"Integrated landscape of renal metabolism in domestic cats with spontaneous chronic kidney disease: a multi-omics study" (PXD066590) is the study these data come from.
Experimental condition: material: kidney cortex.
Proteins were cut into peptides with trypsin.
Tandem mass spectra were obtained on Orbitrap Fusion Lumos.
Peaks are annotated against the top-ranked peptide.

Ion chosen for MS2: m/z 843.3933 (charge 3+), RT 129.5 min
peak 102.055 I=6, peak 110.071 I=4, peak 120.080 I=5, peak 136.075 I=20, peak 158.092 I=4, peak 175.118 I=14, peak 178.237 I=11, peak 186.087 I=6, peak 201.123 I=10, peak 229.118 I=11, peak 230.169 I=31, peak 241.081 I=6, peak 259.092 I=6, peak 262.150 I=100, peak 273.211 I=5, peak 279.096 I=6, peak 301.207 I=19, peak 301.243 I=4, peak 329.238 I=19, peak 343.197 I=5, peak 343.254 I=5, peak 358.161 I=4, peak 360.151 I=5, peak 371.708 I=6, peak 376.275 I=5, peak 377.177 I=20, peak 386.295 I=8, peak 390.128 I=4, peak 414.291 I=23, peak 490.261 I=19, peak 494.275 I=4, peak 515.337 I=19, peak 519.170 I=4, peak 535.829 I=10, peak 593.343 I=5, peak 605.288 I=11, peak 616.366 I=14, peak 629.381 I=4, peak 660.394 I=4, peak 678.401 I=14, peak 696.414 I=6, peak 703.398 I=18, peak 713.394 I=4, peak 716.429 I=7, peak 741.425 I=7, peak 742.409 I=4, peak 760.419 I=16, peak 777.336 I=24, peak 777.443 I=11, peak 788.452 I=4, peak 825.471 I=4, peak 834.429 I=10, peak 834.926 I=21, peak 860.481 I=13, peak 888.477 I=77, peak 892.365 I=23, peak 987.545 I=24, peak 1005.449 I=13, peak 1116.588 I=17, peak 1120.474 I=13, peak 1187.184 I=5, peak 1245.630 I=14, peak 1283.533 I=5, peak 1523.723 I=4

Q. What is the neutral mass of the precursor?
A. By the relation M = (m/z − 1.00728) × 3, M is 2527.158 Da.

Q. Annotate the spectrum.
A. 102.055 imm(E) | 136.075 imm(Y) | 158.092 y1-NH3 | 175.118 y1 | 186.087 int(GQ) | 201.123 int(VE-CO) | 229.118 int(VE) | 230.169 whole tag | 241.081 int(EE-H2O) | 259.092 int(EE) | 262.150 y2 | 279.096 int(YD) | 301.243 a1 | 329.238 b1 | 358.161 int(VEE) | 360.151 y3-NH3 | 377.177 y3 | 490.261 y4 | 605.288 y5 | 616.366 b3 | 703.398 b4 | 742.409 b5-H2O | 760.419 b5 | 777.336 y7 | 860.481 a6 | 888.477 b6 | 892.365 y8 | 987.545 b7 | 1005.449 y9 | 1116.588 b8 | 1120.474 y10 | 1245.630 b9 | 1283.533 y11 | 1523.723 b11

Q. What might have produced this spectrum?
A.
1. (+229.16)-VWTSGQVEEYDLDGDDIN(+0.98)SR, 99%

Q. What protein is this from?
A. Aquaporin-1 (AQP1, A0ABI7XLC5), residues 269 to 288.

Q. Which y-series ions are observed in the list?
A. y1, y2, y3, y4, y5, y7, y8, y9, y10 and y11.